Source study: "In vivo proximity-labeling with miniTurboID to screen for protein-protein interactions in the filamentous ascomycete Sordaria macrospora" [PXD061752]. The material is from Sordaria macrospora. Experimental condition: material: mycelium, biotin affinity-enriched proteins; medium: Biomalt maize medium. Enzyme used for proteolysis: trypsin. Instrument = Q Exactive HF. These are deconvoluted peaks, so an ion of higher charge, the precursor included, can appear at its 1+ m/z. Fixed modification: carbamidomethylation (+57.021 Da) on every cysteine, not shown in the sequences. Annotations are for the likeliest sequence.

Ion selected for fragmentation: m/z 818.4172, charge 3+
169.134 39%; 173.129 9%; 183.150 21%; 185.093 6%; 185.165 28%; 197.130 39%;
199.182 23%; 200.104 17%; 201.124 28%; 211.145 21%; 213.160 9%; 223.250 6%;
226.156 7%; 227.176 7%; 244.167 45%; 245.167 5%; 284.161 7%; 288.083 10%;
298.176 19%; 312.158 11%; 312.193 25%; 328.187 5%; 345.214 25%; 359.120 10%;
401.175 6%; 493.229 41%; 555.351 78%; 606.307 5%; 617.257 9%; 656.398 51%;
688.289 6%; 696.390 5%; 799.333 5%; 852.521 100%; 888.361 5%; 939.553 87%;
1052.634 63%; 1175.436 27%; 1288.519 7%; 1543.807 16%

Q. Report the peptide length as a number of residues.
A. Peptide length = 24 residues.

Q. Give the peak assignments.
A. y2 +PK (244.17) | y3 +T (345.21) | y5 +PI (555.35) | y6 +T (656.40) | y8 +PV (852.52) | y9 +S (939.55) | y10 +I (1052.63) | b4 (401.18) | b6 +DT (617.26) | b7 +A (688.29) | b9 +EA (888.36) | b12 +GDD (1175.44) | b13 +L (1288.52) | y2-H2O (226.16) | y3-NH3 (328.19) | b8-H2O (799.33) | internal PV-CO (169.13) | internal IS-CO (173.13) | internal PI-CO (183.15) | internal SP (185.09) | internal PV (197.13) | internal LI-CO (199.18) | internal IS (201.12) | internal PI (211.15) | internal LI (227.18) | internal SPV (284.16) | internal GDD (288.08) | internal ISP (298.18) | internal TPI (312.19) | internal AGDD (359.12)

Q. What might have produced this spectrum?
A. ASQNDTAEAGDDLIISPVTPITPK
Confidence: 99%

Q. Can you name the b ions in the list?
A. b4, b6, b7, b9, b12 and b13.